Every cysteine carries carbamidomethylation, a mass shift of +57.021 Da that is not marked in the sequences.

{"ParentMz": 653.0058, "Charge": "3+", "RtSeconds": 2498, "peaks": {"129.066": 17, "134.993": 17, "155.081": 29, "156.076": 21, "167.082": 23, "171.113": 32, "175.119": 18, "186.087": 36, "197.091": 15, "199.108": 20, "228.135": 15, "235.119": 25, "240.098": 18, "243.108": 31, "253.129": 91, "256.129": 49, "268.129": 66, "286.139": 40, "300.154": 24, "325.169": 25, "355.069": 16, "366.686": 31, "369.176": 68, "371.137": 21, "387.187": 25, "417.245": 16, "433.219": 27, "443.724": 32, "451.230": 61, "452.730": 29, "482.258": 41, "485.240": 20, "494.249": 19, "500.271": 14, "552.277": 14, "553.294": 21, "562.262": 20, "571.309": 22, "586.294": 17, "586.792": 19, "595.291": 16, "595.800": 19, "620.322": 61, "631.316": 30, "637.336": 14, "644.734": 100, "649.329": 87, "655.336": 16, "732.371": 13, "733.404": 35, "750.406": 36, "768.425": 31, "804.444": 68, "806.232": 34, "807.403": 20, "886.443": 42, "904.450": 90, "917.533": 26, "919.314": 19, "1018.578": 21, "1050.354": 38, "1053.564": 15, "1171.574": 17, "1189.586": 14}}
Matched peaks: 156.076 y1+ +H, 253.129 y2+ +P, 451.230 y4+ +PT, 552.277 y5+ +T, 649.329 y6+ +P, 325.169 y6++, 807.403 y8+ +GT, 904.450 y9+ +P, 452.730 y9++, 1189.586 y12+ +PST, 595.291 y12++, 186.087 b2+ +GQ, 243.108 b3+ +G, 485.240 b5+ +LE, 655.336 b7+ +LG, 768.425 b8+ +L, 1053.564 b11+ +PST, 235.119 y2-H2O+, 433.219 y4-H2O+, 631.316 y6-H2O+, 732.371 y7-H2O+, 366.686 y7-H2O++, 886.443 y9-H2O+, 443.724 y9-H2O++, 494.249 y10-H2O++, 1171.574 y12-H2O+, 586.294 y12-H2O++, 637.336 b7-H2O+, 750.406 b8-H2O+, 155.081 internal PG, 171.113 internal GL, 199.108 internal TP, 256.129 internal TPG, 268.129 internal PST-H2O, 286.139 internal PST, 300.154 internal GLE, 586.792 y12-H2O++ M+1
Best match: GQGLELGLPSTPGTPTPTPH - 0.99
Elemental formula: C86H137N23O29; Theoretical neutral mass: 1955.9953 Da; Bonds covered: 12 of 19; Source protein: Neural proliferation differentiation and control protein 1 (NPDC1, Q9NQX5); Protein positions: 137-156; Taxon: Homo sapiens

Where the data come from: The sample was prepared from Homo sapiens. Fragmentation was carried out by HCD.